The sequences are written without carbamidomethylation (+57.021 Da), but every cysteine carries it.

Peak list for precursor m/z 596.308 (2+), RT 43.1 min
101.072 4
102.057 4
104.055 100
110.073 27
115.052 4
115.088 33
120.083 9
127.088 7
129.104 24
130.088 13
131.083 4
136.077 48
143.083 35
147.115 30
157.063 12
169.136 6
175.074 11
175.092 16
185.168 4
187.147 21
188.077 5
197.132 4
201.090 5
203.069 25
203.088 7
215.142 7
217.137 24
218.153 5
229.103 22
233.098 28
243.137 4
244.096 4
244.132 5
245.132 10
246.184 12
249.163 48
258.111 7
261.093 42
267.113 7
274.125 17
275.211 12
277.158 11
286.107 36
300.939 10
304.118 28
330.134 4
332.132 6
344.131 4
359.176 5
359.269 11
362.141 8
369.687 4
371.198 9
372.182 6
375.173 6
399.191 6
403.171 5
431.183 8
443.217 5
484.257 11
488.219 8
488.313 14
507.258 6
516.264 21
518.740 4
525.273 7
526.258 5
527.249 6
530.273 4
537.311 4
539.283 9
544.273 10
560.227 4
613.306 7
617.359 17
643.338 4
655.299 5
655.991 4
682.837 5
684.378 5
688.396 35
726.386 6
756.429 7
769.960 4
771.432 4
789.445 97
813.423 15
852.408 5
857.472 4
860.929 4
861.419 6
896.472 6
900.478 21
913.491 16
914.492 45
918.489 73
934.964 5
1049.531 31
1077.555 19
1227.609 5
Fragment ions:
y1: 147.115
y2: 246.184
y3: 359.269
y4: 488.313
y5: 617.359
y6: 688.396
y7: 789.445
y8: 918.489
y9: 1049.531
y9^2+: 525.273
b2: 143.083
b3: 274.125
b4: 403.171
y1-18: 129.104
y1-17: 130.088
y7-18: 771.432
y8-18: 900.478
y9-18^2+: 516.264
a2: 115.088
a4: 375.173
internal AEE: 330.134
internal AME: 332.132
internal MET-18: 344.131
internal MET: 362.141
internal EEL: 372.182
internal ETAE: 431.183
internal AEEL: 443.217
immonium E: 102.057
immonium M: 104.055
Likeliest peptide: AAMETAEELVK
Conf.: secure
PTMs: none; Formula: C50H86N12O19S; Calculated monoisotopic mass: 1190.5853 Da; Cleavages seen: 9 of 10; Protein match: DEAD-box ATP-dependent RNA helicase CshA (cshA, A0AAW9JPV5); Residues: 380-390; Species: Carnobacterium maltaromaticum
Further peaks fit a co-eluting peptide: SDTIPFNEIHNSNVSLEHEAK (4+, m/z 596.05): b2 203.069, y2 218.153, b3 304.118, y4 484.257, y5 613.306, y6 726.386, y7 813.423, y11 1227.609

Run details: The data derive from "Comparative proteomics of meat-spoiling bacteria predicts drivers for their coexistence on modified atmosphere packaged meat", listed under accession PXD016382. Sample details: material: bacterial cells; medium: meat simulation medium; time: exponential growth phase. The digesting enzyme was trypsin. The measurements used Q Exactive HF-X as the mass spectrometer and HCD for fragmentation.